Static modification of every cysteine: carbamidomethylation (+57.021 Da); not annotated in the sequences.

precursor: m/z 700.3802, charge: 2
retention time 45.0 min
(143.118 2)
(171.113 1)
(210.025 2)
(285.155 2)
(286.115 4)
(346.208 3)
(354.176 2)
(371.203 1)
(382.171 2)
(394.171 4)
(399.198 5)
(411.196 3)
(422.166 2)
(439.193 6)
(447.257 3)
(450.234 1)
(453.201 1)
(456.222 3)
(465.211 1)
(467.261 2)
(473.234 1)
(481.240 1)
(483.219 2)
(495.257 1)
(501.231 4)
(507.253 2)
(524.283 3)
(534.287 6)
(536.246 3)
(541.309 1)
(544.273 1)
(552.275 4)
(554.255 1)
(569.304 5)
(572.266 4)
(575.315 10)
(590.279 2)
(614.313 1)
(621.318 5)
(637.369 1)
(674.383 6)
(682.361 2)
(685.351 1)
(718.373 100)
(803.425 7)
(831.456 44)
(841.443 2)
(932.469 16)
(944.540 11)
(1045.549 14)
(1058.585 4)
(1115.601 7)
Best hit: AVNGNIIPSSTGAAK
Estimated confidence: very high
Not ruled out: none close
PTMs: none | Molecular formula: C59H102N18O21 | Calculated monoisotopic mass: 1398.7467 Da | Precursor mass error: -0.6 ppm | Matched intensity: 68% | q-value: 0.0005 | Neutral mass: 1398.746 Da
Fragment annotation: 346.208 [y4], 447.257 [y5], 534.287 [y6], 621.318 [y7], 718.373 [y8], 831.456 [y9], 944.540 [y10], 1058.585 [y11], 1115.601 [y12], 171.113 [b2], 285.155 [b3], 456.222 [b5], 569.304 [b6], 439.193 [b5-NH3], 552.275 [b6-NH3], 143.118 [a2], 541.309 [a6], 286.115 [int. NGN], 399.198 [int. NGNI], 501.231 [int. PSSTGA]

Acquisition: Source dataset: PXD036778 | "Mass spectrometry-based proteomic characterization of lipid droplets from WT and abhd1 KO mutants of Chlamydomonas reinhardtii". Material from Chlamydomonas reinhardtii was analysed. Experimental condition: material: isolated lipid droplets; treatment: nitrogen starvation; genotype: abhd1-2 knockout. The proteins had been digested by trypsin. Instrument | Q Exactive HF.